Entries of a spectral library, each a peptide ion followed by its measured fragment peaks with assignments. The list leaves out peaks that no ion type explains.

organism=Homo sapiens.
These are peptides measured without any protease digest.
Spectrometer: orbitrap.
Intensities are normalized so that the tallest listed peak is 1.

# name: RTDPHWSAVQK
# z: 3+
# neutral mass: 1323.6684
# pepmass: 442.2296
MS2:
picco 129.103: 0.65 [y1-H2O]
picco 130.087: 0.22 [y1-NH3]
picco 147.113: 0.16 [y1]
picco 159.092: 0.19 [imm. W]
picco 258.145: 0.15 [y2-NH3]
picco 275.171: 0.19 [y2]
picco 356.157: 0.07 [b3-NH3]
picco 373.184: 1.00 [b3]
picco 470.237: 0.10 [b4]
picco 532.311: 0.09 [y5]
picco 579.270: 0.08 [internal-PHWSA]
picco 607.295: 0.23 [b5]
picco 678.338: 0.05 [internal-PHWSAV]
picco 701.365: 0.06 [y6-NH3]
picco 718.390: 0.19 [y6]
picco 855.447: 0.18 [y7]
picco 880.404: 0.16 [b7]
picco 933.435: 0.12 [b8-H2O]
picco 951.451: 0.08 [b8]
P(correct): 0.99

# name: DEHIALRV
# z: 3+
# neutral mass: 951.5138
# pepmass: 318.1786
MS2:
picco 257.162: 0.16 [y2-NH3]
picco 274.188: 0.55 [y2]
picco 364.126: 0.09 [b3-H2O]
picco 382.136: 0.17 [b3]
picco 387.272: 1.00 [y3]
picco 458.310: 0.82 [y4]
picco 571.394: 0.51 [y5]
picco 708.453: 0.14 [y6]
P(correct): 0.99

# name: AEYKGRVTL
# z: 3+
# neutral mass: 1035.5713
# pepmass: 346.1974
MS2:
picco 132.102: 0.14 [y1]
picco 136.076: 0.66 [imm. Y]
picco 173.093: 0.38 [a2]
picco 201.088: 0.11 [b2]
picco 214.131: 0.05 [internal-GR]
picco 233.150: 0.07 [y2]
picco 292.166: 0.05 [internal-YK]
picco 418.755: 0.06 [y7^2]
picco 505.290: 0.05 [internal-YKGR]
picco 545.342: 1.00 [y5]
picco 656.413: 0.18 [y6-NH3]
picco 673.438: 0.82 [y6]
picco 836.503: 0.05 [y7]
picco 947.534: 0.29 [y8-H2O]
P(correct): 0.99

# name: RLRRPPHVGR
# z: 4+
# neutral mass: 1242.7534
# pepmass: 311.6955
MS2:
picco 157.109: 0.02 [y1-H2O]
picco 158.093: 0.05 [y1-NH3]
picco 175.120: 0.13 [y1]
picco 213.651: 0.02 [b3^2]
picco 215.114: 0.05 [y2-NH3]
picco 232.141: 0.19 [y2]
picco 234.638: 0.03 [y4^2]
picco 305.192: 0.04 [b7^3]
picco 457.285: 0.03 [b7^2]
picco 468.269: 0.09 [y4]
picco 565.321: 0.05 [y5]
picco 565.371: 0.20 [b4-NH3]
picco 662.379: 0.02 [y6]
picco 776.501: 0.03 [b6]
picco 896.536: 0.14 [b7-NH3]
picco 1070.635: 0.05 [y9-NH3]
picco 1087.666: 0.08 [y9]
picco 1243.763: 1.00 [p]
P(correct): 0.99

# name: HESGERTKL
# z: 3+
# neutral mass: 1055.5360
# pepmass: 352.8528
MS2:
picco 132.102: 0.58 [y1]
picco 239.115: 0.76 [a2]
picco 249.099: 0.34 [b2-H2O]
picco 267.110: 1.00 [b2]
picco 347.178: 0.16 [p-NH3^3]
picco 386.252: 0.15 [internal-RTK]
picco 696.308: 0.76 [b6]
picco 703.411: 0.31 [y6]
picco 769.361: 0.37 [a7]
picco 790.448: 0.28 [y7]
picco 797.351: 0.42 [b7]
picco 901.475: 0.17 [y8-H2O]
picco 925.451: 0.53 [b8]
P(correct): 0.99